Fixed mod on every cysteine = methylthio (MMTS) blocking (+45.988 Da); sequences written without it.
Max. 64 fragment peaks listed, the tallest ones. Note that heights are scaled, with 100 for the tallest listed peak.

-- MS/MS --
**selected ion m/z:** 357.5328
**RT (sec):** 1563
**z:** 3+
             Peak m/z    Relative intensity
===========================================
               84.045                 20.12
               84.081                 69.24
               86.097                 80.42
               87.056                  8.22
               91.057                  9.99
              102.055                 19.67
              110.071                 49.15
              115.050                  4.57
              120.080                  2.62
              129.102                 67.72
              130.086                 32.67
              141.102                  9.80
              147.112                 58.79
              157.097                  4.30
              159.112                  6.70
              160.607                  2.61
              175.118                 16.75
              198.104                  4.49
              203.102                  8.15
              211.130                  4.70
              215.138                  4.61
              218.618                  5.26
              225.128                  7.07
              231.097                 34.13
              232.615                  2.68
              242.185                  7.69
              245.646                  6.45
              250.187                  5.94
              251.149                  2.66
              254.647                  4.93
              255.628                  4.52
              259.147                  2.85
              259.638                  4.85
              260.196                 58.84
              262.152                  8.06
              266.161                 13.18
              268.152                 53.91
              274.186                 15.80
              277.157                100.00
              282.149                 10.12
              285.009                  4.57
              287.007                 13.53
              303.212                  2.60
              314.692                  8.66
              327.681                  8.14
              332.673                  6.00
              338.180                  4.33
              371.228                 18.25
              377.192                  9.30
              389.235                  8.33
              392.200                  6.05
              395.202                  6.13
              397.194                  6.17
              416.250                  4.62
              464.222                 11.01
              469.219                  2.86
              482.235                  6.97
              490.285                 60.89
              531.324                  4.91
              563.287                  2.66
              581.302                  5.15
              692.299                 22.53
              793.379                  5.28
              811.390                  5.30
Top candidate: HKESVTEIK
Chance of being right: 99%
Not ruled out: none
Modified residues: none; Molecular formula: C46H79N13O16; Calculated mass: 1069.5768 Da; Precursor error: -0.2 ppm; Share of listed intensity explained: 65%
Peak identities:
m/z 147.112: y1 +K
m/z 260.196: y2 +I
m/z 389.235: y3 +E
m/z 490.285: y4 +T
m/z 245.646: y4²⁺
m/z 266.161: b2 +HK
m/z 395.202: b3 +E
m/z 198.104: b3²⁺
m/z 482.235: b4 +S
m/z 581.302: b5 +V
m/z 811.390: b7 +TE
m/z 129.102: y1-H2O
m/z 130.086: y1-NH3
m/z 242.185: y2-H2O
m/z 371.228: y3-H2O
m/z 377.192: b3-H2O
m/z 464.222: b4-H2O
m/z 232.615: b4-H2O²⁺
m/z 563.287: b5-H2O
m/z 282.149: b5-H2O²⁺
m/z 332.673: b6-H2O²⁺
m/z 793.379: b7-H2O
m/z 397.194: b7-H2O²⁺
m/z 203.102: TE-CO internal
m/z 231.097: TE internal
m/z 84.045: imm E-H2O
m/z 84.081: imm K-NH3
m/z 86.097: imm L/I
m/z 102.055: imm E
m/z 110.071: imm H

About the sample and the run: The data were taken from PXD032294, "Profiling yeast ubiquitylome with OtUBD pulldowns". Species: Saccharomyces cerevisiae. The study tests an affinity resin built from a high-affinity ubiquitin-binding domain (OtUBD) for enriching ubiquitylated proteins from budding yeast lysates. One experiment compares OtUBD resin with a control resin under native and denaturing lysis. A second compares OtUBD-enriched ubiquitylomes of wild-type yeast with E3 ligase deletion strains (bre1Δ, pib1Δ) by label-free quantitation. Sample conditions: material: whole cell lysate, affinity pulldown eluate; medium: YPD; time: mid-exponential phase. enzyme=trypsin. Recorded on Q Exactive.